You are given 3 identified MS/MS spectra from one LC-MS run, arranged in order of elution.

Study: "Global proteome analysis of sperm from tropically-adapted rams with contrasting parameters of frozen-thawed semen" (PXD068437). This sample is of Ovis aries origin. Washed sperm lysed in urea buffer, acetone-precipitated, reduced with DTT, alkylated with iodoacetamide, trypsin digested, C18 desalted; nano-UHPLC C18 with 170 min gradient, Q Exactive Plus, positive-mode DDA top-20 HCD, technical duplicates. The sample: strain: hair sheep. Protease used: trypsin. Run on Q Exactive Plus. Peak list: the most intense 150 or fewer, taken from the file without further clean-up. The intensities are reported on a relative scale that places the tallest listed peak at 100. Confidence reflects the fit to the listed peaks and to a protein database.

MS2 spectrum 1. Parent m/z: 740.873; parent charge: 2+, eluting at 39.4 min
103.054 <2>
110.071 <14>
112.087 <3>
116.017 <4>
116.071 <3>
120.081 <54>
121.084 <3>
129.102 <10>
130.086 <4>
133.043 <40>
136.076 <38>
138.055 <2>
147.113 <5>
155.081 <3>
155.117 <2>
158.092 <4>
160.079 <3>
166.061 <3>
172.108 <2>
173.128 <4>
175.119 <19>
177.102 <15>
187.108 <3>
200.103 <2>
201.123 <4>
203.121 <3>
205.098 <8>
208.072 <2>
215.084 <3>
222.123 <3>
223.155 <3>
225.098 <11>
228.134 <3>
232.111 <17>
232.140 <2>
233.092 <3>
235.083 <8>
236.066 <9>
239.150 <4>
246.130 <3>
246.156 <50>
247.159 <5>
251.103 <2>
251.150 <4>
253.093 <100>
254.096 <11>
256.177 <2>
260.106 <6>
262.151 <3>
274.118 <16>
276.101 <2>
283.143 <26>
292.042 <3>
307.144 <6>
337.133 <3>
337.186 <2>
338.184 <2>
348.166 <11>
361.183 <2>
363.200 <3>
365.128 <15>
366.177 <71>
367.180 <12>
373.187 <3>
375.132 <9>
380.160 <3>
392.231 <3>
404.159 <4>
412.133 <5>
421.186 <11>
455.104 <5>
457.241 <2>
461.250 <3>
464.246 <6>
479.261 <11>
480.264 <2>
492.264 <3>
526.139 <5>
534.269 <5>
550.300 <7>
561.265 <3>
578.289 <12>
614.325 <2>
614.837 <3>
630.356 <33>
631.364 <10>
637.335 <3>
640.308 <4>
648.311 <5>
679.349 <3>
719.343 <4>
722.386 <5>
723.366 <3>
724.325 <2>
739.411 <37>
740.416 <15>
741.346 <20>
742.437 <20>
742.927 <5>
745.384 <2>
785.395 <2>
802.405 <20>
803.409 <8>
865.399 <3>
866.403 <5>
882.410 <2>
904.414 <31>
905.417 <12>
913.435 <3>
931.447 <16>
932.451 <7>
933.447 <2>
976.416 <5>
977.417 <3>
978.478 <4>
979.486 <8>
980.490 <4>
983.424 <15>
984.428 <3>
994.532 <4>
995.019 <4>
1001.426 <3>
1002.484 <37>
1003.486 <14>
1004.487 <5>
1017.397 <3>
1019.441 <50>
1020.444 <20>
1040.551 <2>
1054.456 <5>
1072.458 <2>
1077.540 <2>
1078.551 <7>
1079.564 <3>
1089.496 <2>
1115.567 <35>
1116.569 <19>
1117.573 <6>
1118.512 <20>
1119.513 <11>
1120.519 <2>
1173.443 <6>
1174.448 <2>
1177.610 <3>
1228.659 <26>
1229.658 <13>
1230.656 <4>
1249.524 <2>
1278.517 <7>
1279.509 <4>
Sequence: DHLLAEGDGVLDAR, probability 99%
Peak annotations: 253.093 [b2], 366.177 [b3], 246.156 [y2], 1002.484 [y10], 1115.567 [y11], 630.356 [y6], 1228.659 [y12], 802.405 [y8], 175.119 [y1], 1116.569 [y11 M+1], 931.447 [y9], 1003.486 [y10 M+1], 110.071 [H immonium], 1229.658 [y12 M+1], 367.180 [b3 M+1], 348.166 [b3-18], 254.096 [b2 M+1], 479.261 [b4], 225.098 [a2], 631.364 [y6 M+1], 235.083 [b2-18], 803.409 [y8 M+1], 550.300 [b5], 932.451 [y9 M+1], 1117.573 [y11 M+2], 247.159 [y2 M+1], 1004.487 [y10 M+2], 1230.656 [y12 M+2], 158.092 [y1-17], 251.150 [internal HL], 223.155 [internal HL-28], 112.087 [R-17 immonium], 461.250 [b4-18], 913.435 [y9-18], 480.264 [b4 M+1], 338.184 [a3], 361.183 [y3], 745.384 [y7], 457.241 [y4-17], 933.447 [y9 M+2]

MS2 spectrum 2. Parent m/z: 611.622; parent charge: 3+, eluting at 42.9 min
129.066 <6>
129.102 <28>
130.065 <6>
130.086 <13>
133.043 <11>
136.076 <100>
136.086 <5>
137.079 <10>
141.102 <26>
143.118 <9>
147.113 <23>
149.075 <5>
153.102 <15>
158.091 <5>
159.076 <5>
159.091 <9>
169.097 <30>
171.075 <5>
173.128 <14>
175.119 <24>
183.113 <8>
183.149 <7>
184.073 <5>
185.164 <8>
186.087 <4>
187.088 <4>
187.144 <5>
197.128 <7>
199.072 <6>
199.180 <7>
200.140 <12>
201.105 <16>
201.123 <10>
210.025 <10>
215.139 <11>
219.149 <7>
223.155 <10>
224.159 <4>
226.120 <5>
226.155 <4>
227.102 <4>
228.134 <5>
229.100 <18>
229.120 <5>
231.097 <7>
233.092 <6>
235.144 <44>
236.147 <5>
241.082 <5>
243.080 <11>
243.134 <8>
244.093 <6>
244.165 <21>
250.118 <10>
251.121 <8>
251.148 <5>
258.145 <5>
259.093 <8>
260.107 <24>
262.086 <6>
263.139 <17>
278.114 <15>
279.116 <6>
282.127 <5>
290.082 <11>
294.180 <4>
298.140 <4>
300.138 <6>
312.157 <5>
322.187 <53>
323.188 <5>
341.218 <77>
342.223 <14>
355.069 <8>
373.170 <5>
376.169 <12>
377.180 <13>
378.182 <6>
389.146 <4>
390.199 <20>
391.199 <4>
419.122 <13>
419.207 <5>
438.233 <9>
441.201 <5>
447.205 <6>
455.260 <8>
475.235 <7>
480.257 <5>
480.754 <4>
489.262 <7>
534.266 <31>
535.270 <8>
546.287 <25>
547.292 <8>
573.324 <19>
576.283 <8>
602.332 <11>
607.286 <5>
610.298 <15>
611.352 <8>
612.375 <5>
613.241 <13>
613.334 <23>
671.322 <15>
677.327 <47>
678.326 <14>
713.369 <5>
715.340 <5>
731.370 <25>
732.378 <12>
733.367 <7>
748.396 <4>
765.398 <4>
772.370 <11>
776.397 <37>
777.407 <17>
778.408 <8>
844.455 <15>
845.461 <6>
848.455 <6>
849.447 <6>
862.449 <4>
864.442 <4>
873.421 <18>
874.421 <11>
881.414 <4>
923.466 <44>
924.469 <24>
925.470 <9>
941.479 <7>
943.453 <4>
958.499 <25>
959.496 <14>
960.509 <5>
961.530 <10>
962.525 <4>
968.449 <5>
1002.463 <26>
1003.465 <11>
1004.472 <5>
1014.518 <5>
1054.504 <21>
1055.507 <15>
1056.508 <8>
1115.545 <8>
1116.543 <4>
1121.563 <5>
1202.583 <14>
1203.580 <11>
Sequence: VC[Carbamidomethyl]EELSIETTHPDFR, probability 99%
Peak annotations: 322.187 [y2], 534.266 [y4], 1002.463 [y8], 260.107 [b2], 175.119 [y1], 873.421 [y7], 671.322 [y5], 1202.583 [y10], 1003.465 [y8 M+1], 772.370 [y6], 133.043 [C(cam) immonium], 1203.580 [y10 M+1], 874.421 [y7 M+1], 535.270 [y4 M+1], 1115.545 [y9], 323.188 [y2 M+1], 1004.472 [y8 M+2], 158.091 [y1-17], 419.207 [y3-18], 1116.543 [y9 M+1], 389.146 [b3]
Looks chimeric with: VYNIEFNPPK [z=2] - 147.113 [y1], 244.165 [y2], 263.139 [b2], 341.218 [y3], 377.180 [b3], 455.260 [y4], 602.332 [y5], 731.370 [y6], 844.455 [y7], 958.499 [y8], 1121.563 [y9]

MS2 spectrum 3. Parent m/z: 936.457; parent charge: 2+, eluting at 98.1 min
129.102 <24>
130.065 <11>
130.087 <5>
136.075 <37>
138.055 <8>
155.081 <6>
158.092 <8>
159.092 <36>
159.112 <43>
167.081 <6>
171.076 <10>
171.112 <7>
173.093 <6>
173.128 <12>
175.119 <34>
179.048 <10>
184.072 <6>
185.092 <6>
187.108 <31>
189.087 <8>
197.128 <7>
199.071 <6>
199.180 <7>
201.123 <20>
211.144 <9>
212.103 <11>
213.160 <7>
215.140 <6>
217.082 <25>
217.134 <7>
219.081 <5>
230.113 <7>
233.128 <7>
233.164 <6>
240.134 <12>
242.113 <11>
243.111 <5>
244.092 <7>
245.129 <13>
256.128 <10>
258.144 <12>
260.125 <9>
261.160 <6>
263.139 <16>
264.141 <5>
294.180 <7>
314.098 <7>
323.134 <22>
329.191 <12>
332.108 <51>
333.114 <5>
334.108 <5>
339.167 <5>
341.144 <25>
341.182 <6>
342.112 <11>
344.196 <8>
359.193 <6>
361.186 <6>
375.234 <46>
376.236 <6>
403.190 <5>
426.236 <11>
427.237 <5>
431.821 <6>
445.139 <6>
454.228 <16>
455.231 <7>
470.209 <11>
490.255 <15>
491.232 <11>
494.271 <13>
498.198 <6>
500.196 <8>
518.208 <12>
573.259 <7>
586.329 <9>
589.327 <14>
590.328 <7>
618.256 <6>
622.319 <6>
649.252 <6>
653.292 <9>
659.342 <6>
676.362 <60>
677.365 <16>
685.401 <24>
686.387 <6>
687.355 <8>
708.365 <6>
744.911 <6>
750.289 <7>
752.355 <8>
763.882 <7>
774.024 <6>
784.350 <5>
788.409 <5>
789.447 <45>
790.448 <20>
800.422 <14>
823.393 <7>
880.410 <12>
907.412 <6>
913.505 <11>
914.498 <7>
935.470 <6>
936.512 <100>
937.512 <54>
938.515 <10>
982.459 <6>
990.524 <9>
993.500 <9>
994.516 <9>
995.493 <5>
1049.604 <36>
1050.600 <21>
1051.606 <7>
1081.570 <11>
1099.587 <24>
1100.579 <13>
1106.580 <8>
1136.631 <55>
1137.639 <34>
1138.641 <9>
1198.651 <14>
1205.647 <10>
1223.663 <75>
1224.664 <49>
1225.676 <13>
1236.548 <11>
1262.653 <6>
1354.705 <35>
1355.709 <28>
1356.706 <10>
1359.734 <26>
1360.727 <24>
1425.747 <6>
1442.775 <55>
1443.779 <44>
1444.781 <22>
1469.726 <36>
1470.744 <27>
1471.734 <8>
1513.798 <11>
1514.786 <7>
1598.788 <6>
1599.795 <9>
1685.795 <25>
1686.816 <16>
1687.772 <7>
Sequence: SVSEDMSSLFLSVDSLR, probability 99%
Peak annotations: 1223.663 [y11], 676.362 [y6], 1136.631 [y10], 332.108 [internal SED], 1224.664 [y11 M+1], 375.234 [y3], 789.447 [y7], 159.112 [a2], 1049.604 [y9], 1469.726 [y13], 1354.705 [y12], 1137.639 [y10 M+1], 175.119 [y1], 187.108 [b2], 1355.709 [y12 M+1], 1685.795 [y15], 1050.600 [y9 M+1], 790.448 [y7 M+1], 677.365 [y6 M+1], 490.255 [y4], 589.327 [y5], 1225.676 [y11 M+2], 518.208 [b5], 256.128 [b3-18], 1205.647 [y11-18], 1356.706 [y12 M+2], 1599.795 [y14 M+1], 1138.641 [y10 M+2], 500.196 [b5-18], 158.092 [y1-17], 590.328 [y5 M+1], 1051.606 [y9 M+2], 314.098 [internal SED-18], 649.252 [b6], 376.236 [y3 M+1], 1598.788 [y14], 659.342 [y6-17], 334.108 [internal DMS], 333.114 [internal SED M+1]
Looks chimeric with: TSAVAPFVWLDVGSIPGR [z=2] - 189.087 [b2], 260.125 [b3], 329.191 [y3], 359.193 [b4], 586.329 [y6], 685.401 [y7], 800.422 [y8], 913.505 [y9], 1099.587 [y10], 1198.651 [y11], 1442.775 [y13]